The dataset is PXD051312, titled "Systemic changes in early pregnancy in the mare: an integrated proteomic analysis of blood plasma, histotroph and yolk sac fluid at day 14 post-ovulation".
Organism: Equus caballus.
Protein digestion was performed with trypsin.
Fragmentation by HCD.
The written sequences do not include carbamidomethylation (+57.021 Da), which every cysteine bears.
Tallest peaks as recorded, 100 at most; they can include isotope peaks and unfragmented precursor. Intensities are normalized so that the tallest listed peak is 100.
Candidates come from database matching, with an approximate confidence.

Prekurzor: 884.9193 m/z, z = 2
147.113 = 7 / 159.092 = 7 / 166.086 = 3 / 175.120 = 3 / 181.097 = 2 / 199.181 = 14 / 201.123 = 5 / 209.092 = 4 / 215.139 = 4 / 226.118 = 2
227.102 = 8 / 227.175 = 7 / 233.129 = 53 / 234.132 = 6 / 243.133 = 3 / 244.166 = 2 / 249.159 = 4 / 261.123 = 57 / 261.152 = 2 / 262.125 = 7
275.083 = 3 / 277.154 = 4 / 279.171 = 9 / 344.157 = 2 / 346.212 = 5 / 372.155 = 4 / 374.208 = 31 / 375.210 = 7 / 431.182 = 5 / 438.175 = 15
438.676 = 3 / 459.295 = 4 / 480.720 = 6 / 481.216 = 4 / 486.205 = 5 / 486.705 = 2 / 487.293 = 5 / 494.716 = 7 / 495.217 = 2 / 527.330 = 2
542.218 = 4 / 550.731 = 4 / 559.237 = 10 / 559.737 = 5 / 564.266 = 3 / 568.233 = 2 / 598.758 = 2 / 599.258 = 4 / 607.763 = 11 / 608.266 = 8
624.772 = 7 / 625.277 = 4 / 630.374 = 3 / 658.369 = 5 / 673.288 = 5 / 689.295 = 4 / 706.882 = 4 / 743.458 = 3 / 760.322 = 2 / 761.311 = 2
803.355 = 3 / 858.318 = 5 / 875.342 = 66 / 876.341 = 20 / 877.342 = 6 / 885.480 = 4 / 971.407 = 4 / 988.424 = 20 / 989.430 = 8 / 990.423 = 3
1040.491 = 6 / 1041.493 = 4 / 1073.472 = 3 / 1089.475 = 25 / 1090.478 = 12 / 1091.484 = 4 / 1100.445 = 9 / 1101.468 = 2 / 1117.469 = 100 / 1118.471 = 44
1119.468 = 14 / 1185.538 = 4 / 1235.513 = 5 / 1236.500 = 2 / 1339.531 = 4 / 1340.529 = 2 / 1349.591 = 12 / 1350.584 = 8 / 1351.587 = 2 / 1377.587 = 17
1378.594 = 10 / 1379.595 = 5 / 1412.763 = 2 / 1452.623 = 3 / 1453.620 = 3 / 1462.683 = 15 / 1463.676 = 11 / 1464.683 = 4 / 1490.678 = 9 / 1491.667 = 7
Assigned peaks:
* 166.09 = y1 +F
* 279.17 = y2 +I
* 275.08 = b2 +NC
* 431.18 = b3 +R
* 559.24 = b4 +Q
* 673.29 = b5 +N
* 760.32 = b6 +S
* 875.34 = b7 +D
* 438.18 = b7 2+
* 988.42 = b8 +I
* 494.72 = b8 2+
* 1117.47 = b9 +E
* 607.76 = b10 2+ +P
* 1377.59 = b11 +Y
* 689.30 = b11 2+
* 1490.68 = b12 +L
* 542.22 = b4-NH3
* 858.32 = b7-NH3
* 971.41 = b8-NH3
* 486.21 = b8-NH3 2+
* 1100.45 = b9-NH3
* 550.73 = b9-NH3 2+
* 598.76 = b10-H2O 2+
* 599.26 = b10-NH3 2+
* 1089.48 = a9
* 1349.59 = a11
* 1462.68 = a12
* 199.18 = int(LI-CO)
* 209.09 = int(EP-H2O)
* 215.14 = int(IE-CO)
* 227.10 = int(EP)
* 227.18 = int(LI)
* 233.13 = int(PY-CO)
* 243.13 = int(IE)
* 249.16 = int(YL-CO)
* 261.12 = int(PY)
* 277.15 = int(YL)
* 374.21 = int(PYL)
* 487.29 = int(PYLI)
* 234.13 = int(PY-CO) M+1
* 262.13 = int(PY) M+1
* 375.21 = int(PYL) M+1
* 438.68 = b7 2+ M+1
* 486.71 = b8-NH3 2+ M+1
* 495.22 = b8 2+ M+1
* 608.27 = b10 2+ M+1
* 876.34 = b7 M+1
* 877.34 = b7 M+2
* 989.43 = b8 M+1
* 1090.48 = a9 M+1
* 1091.48 = a9 M+2
* 1118.47 = b9 M+1
* 1119.47 = b9 M+2
* 1350.58 = a11 M+1
* 1351.59 = a11 M+2
* 1378.59 = b11 M+1
* 1379.60 = b11 M+2
* 1463.68 = a12 M+1
* 1464.68 = a12 M+2
Peptide: NCRQNSDIEPYLIF (prob. 0.99)
Modifications: only the fixed ones
Formula: C77H117N21O25S
Calculated mass: 1767.8250 Da
Mass error: -0.5 ppm
Matched intensity: 83%
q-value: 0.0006
Protein match: Low-density lipoprotein receptor-related protein 2 (LRP2, F6ZGI6)
Location: 3196-3209
Species: Equus caballus
Order not shown by the fragments: N1-C2